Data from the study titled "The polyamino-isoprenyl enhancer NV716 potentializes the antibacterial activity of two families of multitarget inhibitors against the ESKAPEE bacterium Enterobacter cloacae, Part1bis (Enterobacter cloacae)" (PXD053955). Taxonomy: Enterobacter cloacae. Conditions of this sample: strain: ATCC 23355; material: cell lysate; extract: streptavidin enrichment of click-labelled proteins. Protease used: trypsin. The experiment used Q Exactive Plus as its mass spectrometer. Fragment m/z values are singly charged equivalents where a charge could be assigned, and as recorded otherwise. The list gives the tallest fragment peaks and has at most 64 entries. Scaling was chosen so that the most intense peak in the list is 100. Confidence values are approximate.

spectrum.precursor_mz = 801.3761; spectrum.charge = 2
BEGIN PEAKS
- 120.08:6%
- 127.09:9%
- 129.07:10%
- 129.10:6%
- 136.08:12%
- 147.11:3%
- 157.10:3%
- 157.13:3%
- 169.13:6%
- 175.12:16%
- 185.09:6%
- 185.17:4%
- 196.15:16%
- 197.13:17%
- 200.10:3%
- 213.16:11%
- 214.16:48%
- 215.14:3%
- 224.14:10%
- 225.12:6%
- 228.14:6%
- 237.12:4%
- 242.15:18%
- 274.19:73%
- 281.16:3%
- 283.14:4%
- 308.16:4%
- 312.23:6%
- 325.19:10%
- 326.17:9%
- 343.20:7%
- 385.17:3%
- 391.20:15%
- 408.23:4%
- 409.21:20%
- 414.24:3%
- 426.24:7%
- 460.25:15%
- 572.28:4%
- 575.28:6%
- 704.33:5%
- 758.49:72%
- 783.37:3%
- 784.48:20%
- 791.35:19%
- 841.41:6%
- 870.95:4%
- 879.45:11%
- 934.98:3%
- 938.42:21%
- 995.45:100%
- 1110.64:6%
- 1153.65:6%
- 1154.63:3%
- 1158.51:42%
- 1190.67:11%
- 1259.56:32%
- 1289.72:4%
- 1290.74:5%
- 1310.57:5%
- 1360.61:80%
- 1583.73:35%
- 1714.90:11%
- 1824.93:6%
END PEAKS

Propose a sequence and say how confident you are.
QITTYGFSEDADVR
Probability correct: 99%
Other candidates: none close

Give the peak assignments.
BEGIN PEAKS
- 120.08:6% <imm(F)>
- 127.09:9% <unknown>
- 129.07:10% <unknown>
- 129.10:6% <unknown>
- 136.08:12% <imm(Y)>
- 147.11:3% <unknown>
- 157.10:3% <unknown>
- 157.13:3% <unknown>
- 169.13:6% <unknown>
- 175.12:16% <y1>
- 185.09:6% <unknown>
- 185.17:4% <unknown>
- 196.15:16% <unknown>
- 197.13:17% <internal IT-18>
- 200.10:3% <unknown>
- 213.16:11% <unknown>
- 214.16:48% <a2>
- 215.14:3% <internal IT>
- 224.14:10% <b2-18>
- 225.12:6% <b2-17>
- 228.14:6% <unknown>
- 237.12:4% <unknown>
- 242.15:18% <b2>
- 274.19:73% <y2>
- 281.16:3% <unknown>
- 283.14:4% <unknown>
- 308.16:4% <unknown>
- 312.23:6% <unknown>
- 325.19:10% <b3-18>
- 326.17:9% <b3-17>
- 343.20:7% <b3>
- 385.17:3% <unknown>
- 391.20:15% <unknown>
- 408.23:4% <unknown>
- 409.21:20% <unknown>
- 414.24:3% <unknown>
- 426.24:7% <b4-18>
- 460.25:15% <y4>
- 572.28:4% <unknown>
- 575.28:6% <y5>
- 704.33:5% <y6>
- 758.49:72% <unknown>
- 783.37:3% <unknown>
- 784.48:20% <unknown>
- 791.35:19% <y7>
- 841.41:6% <unknown>
- 870.95:4% <unknown>
- 879.45:11% <unknown>
- 934.98:3% <unknown>
- 938.42:21% <y8>
- 995.45:100% <y9>
- 1110.64:6% <unknown>
- 1153.65:6% <unknown>
- 1154.63:3% <unknown>
- 1158.51:42% <y10>
- 1190.67:11% <unknown>
- 1259.56:32% <y11>
- 1289.72:4% <unknown>
- 1290.74:5% <unknown>
- 1310.57:5% <unknown>
- 1360.61:80% <y12>
- 1583.73:35% <unknown>
- 1714.90:11% <unknown>
- 1824.93:6% <unknown>
END PEAKS

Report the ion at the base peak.
The ion observed at m/z 995.45 is y9. It represents the last 9 residues (GFSEDADVR), charge 1+.